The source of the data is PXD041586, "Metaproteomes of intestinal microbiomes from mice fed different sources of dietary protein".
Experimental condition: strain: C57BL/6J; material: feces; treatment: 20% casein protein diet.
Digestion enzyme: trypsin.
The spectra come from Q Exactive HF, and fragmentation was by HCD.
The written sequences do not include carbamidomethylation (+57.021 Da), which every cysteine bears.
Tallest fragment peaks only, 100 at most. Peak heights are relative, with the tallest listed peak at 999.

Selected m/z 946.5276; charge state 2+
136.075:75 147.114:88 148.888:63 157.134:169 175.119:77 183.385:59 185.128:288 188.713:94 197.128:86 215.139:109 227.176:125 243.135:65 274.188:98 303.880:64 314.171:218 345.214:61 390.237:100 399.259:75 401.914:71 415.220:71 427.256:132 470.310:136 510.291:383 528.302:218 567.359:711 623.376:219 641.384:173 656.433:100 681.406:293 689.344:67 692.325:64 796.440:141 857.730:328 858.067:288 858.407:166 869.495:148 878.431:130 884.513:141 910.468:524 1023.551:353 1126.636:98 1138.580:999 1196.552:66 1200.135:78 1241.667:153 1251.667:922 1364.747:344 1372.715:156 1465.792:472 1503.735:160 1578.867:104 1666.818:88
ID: ALEITLLDINDNPPVVR - secure, 99%
Mods: none | Formula: C84H142N22O27 | Calculated mass: 1891.0415 Da | Mass error: -0.4 ppm | Matched intensity: 73% | Protein match: Cadherin-related family member 2 (Cdhr2, E9Q7P9) | Residues the ladder does not order: A1-L2, P14-V15
What each peak is:
ion	m/z
y1	175.119
y2	274.188
y4	470.310
y5	567.359
y6	681.406
y7	796.440
y8	910.468
y9	1023.551
y10	1138.580
y11	1251.667
y12	1364.747
y13	1465.792
y14	1578.867
b2	185.128
b3	314.171
b4	427.256
b5	528.302
b6	641.384
b8	869.495
b5-H2O	510.291
b6-H2O	623.376
a2	157.134
a4	399.259
PV internal	197.128
IT internal	215.139
LL internal	227.176
LE internal	243.135